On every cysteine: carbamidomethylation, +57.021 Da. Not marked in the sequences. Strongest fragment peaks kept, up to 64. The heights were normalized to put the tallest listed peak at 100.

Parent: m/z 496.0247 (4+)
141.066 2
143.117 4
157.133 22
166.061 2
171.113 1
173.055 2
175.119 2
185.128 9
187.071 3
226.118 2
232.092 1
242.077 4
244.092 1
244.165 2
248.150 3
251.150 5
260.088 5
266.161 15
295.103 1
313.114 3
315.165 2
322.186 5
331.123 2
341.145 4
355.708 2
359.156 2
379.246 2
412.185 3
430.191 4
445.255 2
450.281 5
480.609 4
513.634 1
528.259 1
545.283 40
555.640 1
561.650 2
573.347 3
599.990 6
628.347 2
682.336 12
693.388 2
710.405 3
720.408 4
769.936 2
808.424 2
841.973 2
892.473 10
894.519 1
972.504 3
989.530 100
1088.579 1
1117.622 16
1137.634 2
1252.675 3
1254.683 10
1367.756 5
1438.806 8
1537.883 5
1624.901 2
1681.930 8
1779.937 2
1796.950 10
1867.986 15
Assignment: LADGSVAIHKPPIHPSWR (near certain, 99%)
Elemental formula: C91H141N27O23
Error: +0.2 ppm
Bonds covered: 14 of 17
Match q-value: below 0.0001
Protein: Phosphoribosylaminoimidazole carboxylase (SMACR_02914, A0A8S9A0F3)
Species: Sordaria macrospora
Order not fixed by the main ion series: P12-I13, P15-W17
Annotation:
141.066 2 ?
143.117 4 internal VA-CO
157.133 22 a2
166.061 2 ?
171.113 1 internal VA
173.055 2 internal DG
175.119 2 y1
185.128 9 b2
187.071 3 internal AD
226.118 2 ?
232.092 1 ?
242.077 4 internal DGS-H2O
244.092 1 internal ADG
244.165 2 ?
248.150 3 ?
251.150 5 internal IH
260.088 5 internal DGS
266.161 15 internal HK
295.103 1 ?
313.114 3 ?
315.165 2 internal GSVA
322.186 5 internal AIH
331.123 2 internal ADGS
341.145 4 ?
355.708 2 ?
359.156 2 internal DGSV
379.246 2 internal IHK
412.185 3 ?
430.191 4 ?
445.255 2 internal PPIH
450.281 5 internal AIHK
480.609 4 ?
513.634 1 ?
528.259 1 y4-NH3
545.283 40 y4
555.640 1 ?
561.650 2 ?
573.347 3 ?
599.990 6 ?
628.347 2 ?
682.336 12 y5
693.388 2 ?
710.405 3 ?
720.408 4 ?
769.936 2 ?
808.424 2 ?
841.973 2 ?
892.473 10 y7
894.519 1 ?
972.504 3 y8-NH3
989.530 100 y8
1088.579 1 ?
1117.622 16 y9
1137.634 2 ?
1252.675 3 ?
1254.683 10 y10
1367.756 5 y11
1438.806 8 y12
1537.883 5 y13
1624.901 2 y14
1681.930 8 y15
1779.937 2 y16-NH3
1796.950 10 y16
1867.986 15 y17

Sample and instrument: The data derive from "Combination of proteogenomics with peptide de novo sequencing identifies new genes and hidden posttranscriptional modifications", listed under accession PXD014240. Species sampled: Sordaria macrospora. Experimental condition: strain: R19027 (wild type); genotype: wild type; genome: PRJNA391581; material: mycelium; time: 7 days; medium: BMM liquid medium; method: trypsin digestion, pH 8. The protease used was trypsin.